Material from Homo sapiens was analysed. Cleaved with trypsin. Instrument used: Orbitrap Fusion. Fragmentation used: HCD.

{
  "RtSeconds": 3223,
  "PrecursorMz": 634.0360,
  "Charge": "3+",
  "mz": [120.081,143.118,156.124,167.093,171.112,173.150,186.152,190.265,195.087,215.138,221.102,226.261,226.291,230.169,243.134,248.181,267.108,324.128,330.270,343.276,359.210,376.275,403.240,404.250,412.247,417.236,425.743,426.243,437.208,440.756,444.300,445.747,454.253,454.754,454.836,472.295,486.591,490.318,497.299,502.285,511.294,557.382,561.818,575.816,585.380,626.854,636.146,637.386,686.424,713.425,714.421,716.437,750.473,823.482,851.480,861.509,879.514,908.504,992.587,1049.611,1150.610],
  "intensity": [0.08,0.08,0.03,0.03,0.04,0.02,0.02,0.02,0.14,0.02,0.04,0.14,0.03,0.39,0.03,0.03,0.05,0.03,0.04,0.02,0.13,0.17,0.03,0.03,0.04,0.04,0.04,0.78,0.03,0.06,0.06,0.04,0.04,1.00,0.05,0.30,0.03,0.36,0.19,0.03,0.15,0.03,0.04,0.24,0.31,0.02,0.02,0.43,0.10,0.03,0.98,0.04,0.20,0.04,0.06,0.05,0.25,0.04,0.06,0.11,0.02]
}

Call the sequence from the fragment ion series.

The neutral mass calculated from the precursor m/z 634.0360 and charge 3+ is 1899.086 Da.

The y ions, taken from the C-terminus, build up from water plus a proton (19.018):
y1 376.275: +357.257 = K(+229.16)
y2 490.318: +114.043 = N
y3 637.386: +147.068 = F
y4 750.473: +113.087 = L/I
y5 879.514: +129.041 = E
y6 992.587: +113.073 = L/I
y7 1049.611: +57.024 = G
From the last y ion to the whole peptide (MH+): 850.48 = an unread stretch

b ladder (N-terminus first), start = proton (1.007):
b1 359.210: +358.203 = E with the terminal +229.16
b2 472.295: +113.085 = L/I
b3 585.380: +113.085 = L/I
b4 714.421: +129.041 = E
b5 851.480: +137.059 = H
b6 908.504: +57.024 = G

The peptide matched here is (+229.16)-EIIEHGIELFNK(+229.16); its mass is calculated as 1899.087 Da. Caveat: nothing in these steps tells L from I.

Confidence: confident, 99%
Labelled peaks: 376.275 (y1) | 490.318 (y2) | 637.386 (y3) | 750.473 (y4) | 879.514 (y5) | 992.587 (y6) | 1049.611 (y7) | 359.210 (b1) | 472.295 (b2) | 585.380 (b3) | 714.421 (b4) | 851.480 (b5) | 426.243 (b5++) | 908.504 (b6) | 454.754 (b6++) | 511.294 (b7++) | 575.816 (b8++) | 861.509 (y5-H2O) | 417.236 (b5-H2O++) | 445.747 (b6-H2O++) | 502.285 (b7-H2O++) | 444.300 (a2) | 557.382 (a3) | 686.424 (a4) | 823.482 (a5) | 143.118 (int(GI-CO)) | 167.093 (int(HG-CO)) | 171.112 (int(GI)) | 195.087 (int(HG)) | 215.138 (int(IE-CO)) | 243.134 (int(IE)) | 267.108 (int(EH)) | 324.128 (int(EHG)) | 120.081 (imm(F)) | 230.169 (whole tag)